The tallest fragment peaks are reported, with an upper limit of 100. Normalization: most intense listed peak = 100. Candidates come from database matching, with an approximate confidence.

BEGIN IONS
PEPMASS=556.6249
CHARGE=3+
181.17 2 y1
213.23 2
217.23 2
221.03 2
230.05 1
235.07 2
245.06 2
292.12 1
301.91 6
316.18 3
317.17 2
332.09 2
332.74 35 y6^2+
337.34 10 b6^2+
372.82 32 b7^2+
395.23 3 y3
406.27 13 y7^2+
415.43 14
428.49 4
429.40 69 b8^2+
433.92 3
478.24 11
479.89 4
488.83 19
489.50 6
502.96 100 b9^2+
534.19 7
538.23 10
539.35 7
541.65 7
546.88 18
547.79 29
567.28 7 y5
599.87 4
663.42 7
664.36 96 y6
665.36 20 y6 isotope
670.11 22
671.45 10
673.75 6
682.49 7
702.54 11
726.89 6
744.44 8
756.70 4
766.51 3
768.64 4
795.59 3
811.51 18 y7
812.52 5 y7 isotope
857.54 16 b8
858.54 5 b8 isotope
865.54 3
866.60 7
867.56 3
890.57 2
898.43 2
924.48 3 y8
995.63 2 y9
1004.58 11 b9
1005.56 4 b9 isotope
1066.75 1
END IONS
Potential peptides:
  HLDHVAALFPGDVDR[Label:13C(6)]: near certain, 99%
Modified residues: a heavy SILAC label on R15
Source protein: Glycogen phosphorylase, brain form (PYGB, P11216)
Taxon: Homo sapiens
Residues the ladder does not order: H1-A6, G11-D12, V13-D14

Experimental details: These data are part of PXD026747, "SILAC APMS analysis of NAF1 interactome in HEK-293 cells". The material is from Homo sapiens. The enzyme used for digestion was trypsin. Acquisition was done on LTQ Orbitrap Elite. Low-resolution MS/MS; allow 0.5 m/z on fragment masses.